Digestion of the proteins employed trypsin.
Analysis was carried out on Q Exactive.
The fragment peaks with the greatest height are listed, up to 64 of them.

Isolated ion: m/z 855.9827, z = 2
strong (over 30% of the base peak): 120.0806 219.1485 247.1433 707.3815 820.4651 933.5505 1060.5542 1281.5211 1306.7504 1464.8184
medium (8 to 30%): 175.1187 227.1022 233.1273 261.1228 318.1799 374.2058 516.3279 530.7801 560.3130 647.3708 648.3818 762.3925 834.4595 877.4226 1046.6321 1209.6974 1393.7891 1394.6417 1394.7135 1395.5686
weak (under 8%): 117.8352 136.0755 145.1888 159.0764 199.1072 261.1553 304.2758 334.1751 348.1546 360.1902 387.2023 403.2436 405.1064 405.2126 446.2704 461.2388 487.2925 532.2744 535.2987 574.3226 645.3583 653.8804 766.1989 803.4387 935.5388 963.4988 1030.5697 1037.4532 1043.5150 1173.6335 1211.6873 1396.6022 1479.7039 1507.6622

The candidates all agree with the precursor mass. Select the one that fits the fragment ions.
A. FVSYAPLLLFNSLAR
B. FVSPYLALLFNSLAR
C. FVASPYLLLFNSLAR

C; FVASPYLLLFNSLAR. Matches (b and y ions) = 10 for A, 9 for B and 15 for C.

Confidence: 0.99
Peak identities: 1306.7504 [y11] | 219.1485 [a2] | 247.1433 [b2] | 933.5505 [y8] | 820.4651 [y7] | 120.0806 [immonium F] | 707.3815 [y6] | 1464.8184 [y13] | 1046.6321 [y9] | 318.1799 [b3] | 374.2058 [int PYL] | 1393.7891 [y12] | 261.1228 [int PY] | 1209.6974 [y10] | 560.3130 [y5] | 175.1187 [y1] | 233.1273 [int PY-CO] | 159.0764 [int AS] | 487.2925 [int PYLL] | 405.2126 [b4] | 136.0755 [immonium Y] | 446.2704 [y4] | 387.2023 [b4-H2O] | 348.1546 [int SPY] | 803.4387 [y7-NH3] | 653.8804 [y11++] | 461.2388 [int SPYL]